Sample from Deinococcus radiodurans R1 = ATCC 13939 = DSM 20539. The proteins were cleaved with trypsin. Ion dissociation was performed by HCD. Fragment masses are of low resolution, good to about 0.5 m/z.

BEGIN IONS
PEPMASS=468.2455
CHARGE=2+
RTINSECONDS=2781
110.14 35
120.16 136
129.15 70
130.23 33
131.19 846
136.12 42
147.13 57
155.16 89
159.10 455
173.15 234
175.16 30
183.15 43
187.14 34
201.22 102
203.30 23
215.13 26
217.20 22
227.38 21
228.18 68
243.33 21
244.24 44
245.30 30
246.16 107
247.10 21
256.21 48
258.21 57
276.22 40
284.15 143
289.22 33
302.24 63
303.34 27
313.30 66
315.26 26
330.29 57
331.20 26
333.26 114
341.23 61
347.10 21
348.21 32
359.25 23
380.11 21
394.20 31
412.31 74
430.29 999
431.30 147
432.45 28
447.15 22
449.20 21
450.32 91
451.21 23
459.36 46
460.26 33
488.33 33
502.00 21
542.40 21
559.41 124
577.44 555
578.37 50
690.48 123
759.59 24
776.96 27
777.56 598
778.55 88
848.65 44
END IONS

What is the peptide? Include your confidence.
SASLFPGEK 99%

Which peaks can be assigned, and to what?
147.13 y1; 276.22 y2; 333.26 y3; 430.29 y4; 577.44 y5; 289.22 y5²⁺; 690.48 y6; 777.56 y7; 159.10 b2; 246.16 b3; 359.25 b4; 129.15 y1-H2O; 258.21 y2-H2O; 315.26 y3-H2O; 412.31 y4-H2O; 559.41 y5-H2O; 228.18 b3-H2O; 341.23 b4-H2O; 488.33 b5-H2O; 131.19 a2; 120.16 Imm-F; 431.30 y4 M+1; 578.37 y5 M+1; 778.55 y7 M+1

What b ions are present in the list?
b2, b3 and b4.

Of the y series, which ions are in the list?
y1, y2, y3, y4, y5, y6 and y7.

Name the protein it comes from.
DNA topoisomerase 1 (topA, Q9RUL0), residues 755 to 763.